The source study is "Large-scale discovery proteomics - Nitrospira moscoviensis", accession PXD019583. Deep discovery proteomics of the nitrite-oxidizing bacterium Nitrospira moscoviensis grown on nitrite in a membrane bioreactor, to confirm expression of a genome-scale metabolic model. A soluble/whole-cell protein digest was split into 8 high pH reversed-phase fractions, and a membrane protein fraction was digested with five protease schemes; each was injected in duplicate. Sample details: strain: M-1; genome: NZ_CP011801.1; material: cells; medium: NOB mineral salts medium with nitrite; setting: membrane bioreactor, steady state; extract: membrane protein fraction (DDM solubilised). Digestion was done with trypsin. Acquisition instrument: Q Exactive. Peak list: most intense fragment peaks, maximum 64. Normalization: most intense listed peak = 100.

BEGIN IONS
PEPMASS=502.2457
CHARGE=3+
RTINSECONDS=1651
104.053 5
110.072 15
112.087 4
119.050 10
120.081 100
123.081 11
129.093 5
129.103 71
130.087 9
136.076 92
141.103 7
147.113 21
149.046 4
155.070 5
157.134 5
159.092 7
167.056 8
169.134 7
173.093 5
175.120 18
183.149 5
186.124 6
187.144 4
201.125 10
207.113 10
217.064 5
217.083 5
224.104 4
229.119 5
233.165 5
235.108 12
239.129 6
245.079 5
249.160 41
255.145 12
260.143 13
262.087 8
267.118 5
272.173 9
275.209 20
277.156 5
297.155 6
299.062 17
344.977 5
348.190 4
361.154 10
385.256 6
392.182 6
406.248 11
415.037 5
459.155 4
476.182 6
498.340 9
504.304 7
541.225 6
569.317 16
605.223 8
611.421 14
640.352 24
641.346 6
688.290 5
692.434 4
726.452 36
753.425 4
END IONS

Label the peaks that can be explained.
y(1) +K (147.113); y(2) +K (275.209); y(3) +M (406.248); y(4) +Y (569.317); y(5) +A (640.352); y(6) +L (753.425); b(2) +M[Oxidation]N (262.087); b(3) +V (361.154); b(4) +D (476.182); b(5) +E (605.223); y(1)-H2O (129.103); y(1)-NH3 (130.087); b(3)-CH4SO (297.155); b(4)-NH3 (459.155); b(5)-CH4SO (541.225); internal-AY-CO (207.113); internal-DE-CO (217.083); internal-AY (235.108); internal-DE (245.079); internal-MK (260.143); internal-LAY (348.190); imm(M) (104.053); imm(F) (120.081); imm(Y) (136.076)

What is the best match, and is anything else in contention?
M[Oxidation]NVDEFLAYMKK (confidence 0.99)